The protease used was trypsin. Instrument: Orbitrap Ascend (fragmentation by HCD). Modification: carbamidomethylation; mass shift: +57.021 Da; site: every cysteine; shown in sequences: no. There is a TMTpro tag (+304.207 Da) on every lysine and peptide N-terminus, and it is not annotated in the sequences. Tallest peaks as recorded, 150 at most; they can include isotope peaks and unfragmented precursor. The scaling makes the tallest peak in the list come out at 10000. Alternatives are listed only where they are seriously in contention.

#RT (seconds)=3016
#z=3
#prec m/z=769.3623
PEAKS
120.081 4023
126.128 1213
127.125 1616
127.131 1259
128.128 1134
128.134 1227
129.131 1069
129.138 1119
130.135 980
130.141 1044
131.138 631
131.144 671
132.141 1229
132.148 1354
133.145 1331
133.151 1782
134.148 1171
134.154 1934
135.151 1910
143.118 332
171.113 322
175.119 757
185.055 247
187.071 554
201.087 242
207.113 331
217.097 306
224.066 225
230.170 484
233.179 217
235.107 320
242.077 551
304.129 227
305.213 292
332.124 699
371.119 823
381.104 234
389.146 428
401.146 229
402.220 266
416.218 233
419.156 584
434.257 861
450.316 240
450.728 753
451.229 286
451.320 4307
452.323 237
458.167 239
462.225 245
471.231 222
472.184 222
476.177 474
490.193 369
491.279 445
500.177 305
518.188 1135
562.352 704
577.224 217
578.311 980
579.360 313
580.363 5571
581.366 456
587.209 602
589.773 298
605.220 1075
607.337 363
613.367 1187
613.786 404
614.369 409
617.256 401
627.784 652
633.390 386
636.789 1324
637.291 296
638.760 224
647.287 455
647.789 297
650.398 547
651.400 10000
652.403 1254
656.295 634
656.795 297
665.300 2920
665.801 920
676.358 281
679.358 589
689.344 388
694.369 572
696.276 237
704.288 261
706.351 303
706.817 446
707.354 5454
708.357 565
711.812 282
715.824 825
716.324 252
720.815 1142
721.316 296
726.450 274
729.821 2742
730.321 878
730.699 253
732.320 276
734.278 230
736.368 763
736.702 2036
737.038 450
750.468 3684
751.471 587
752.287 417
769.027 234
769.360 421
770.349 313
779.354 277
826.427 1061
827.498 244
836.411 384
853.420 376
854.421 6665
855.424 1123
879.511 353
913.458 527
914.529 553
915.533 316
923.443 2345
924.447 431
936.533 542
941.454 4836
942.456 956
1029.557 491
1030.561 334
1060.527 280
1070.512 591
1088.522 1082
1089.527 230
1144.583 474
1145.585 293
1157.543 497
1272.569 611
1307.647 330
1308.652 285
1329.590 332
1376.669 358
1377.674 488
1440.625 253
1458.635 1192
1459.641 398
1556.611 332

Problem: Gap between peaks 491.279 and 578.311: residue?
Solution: The observed gap, 87.032, agrees with the residue mass of serine (S), 87.032.

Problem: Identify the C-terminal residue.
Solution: K, that is, lysine.

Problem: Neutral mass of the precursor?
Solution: Subtract 1.00728 from the m/z and multiply the result by 3: 2305.065 Da.

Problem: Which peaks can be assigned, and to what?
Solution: 120.08 imm(F); 126.13 reporter; 127.13 reporter; 127.13 reporter; 128.13 reporter; 128.13 reporter; 129.13 reporter; 129.14 reporter; 130.14 reporter; 130.14 reporter; 131.14 reporter; 131.14 reporter; 132.14 reporter; 132.15 reporter; 133.15 reporter; 133.15 reporter; 134.15 reporter; 134.15 reporter; 135.15 reporter; 143.12 int(VA-CO); 171.11 int(VA); 187.07 int(GE); 201.09 int(AE); 207.11 int(FS-CO); 217.10 int(FS-H2O); 235.11 int(FS); 305.21 intact tag; 434.26 b1; 451.32 y1; 452.32 y1 isotope; 491.28 b2; 562.35 y2-H2O; 578.31 b3; 580.36 y2; 581.37 y2 isotope; 633.39 y3-H2O; 651.40 y3; 652.40 y3 isotope; 679.36 a4; 689.34 b4-H2O; 707.35 b4; 708.36 b4 isotope; 736.70 prec-H3PO4 3+; 737.04 prec-H3PO4 3+ isotope; 750.47 y4; 751.47 y4 isotope; 769.36 prec 3+; 826.43 a5; 836.41 b5-H2O; 854.42 b5; 855.42 b5 isotope; 879.51 y5; 913.46 a6; 923.44 b6-H2O; 924.45 b6-H2O isotope; 936.53 y6; 941.45 b6; 942.46 b6 isotope; 1060.53 a7; 1070.51 b7-H2O; 1088.52 b7; 1089.53 b7 isotope; 1157.54 b8-H3PO4; 1272.57 b9-H3PO4; 1329.59 b10-H3PO4; 1458.64 b11-H3PO4; 1459.64 b11-H3PO4 isotope; 1556.61 b11

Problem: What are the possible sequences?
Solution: EGSEFSFS[+79.9663]DGEVAEK, 98%

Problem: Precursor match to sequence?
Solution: Against the calculated m/z of 769.3622, the error is +0.1 ppm.

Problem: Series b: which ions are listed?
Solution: b1, b2, b3, b4, b5, b6, b7 and b11.

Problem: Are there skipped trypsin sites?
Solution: No site was missed.

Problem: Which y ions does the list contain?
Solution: y1, y2, y3, y4, y5 and y6.